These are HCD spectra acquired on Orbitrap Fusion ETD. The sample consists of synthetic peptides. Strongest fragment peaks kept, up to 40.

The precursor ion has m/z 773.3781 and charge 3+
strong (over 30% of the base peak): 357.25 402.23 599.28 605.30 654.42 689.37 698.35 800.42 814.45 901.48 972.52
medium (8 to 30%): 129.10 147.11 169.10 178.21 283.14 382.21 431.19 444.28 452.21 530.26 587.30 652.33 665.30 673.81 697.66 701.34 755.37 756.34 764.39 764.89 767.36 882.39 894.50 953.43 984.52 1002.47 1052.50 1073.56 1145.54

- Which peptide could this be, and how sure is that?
  TDEKLNVSDENTASC[Carbamidomethyl]PLSPIK
Est. probability: 99%

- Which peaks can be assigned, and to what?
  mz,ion
147.11,y1
357.25,y3
444.28,y4
654.42,y6
814.45,y7
901.48,y8
972.52,y9
1073.56,y10
587.30,b5
701.34,b6
800.42,b7
1002.47,b9
673.81,b12 2+
129.10,y1-H2O
665.30,b12-NH3 2+

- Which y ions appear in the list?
  y1, y3, y4, y6, y7, y8, y9 and y10.

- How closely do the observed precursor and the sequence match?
  The m/z should be 773.3775 in theory, so the error is +0.7 ppm.

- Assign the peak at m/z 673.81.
  Ion b12 2+ is the peak at m/z 673.81: the first 12 residues (TDEKLNVSDENT), charge 2+.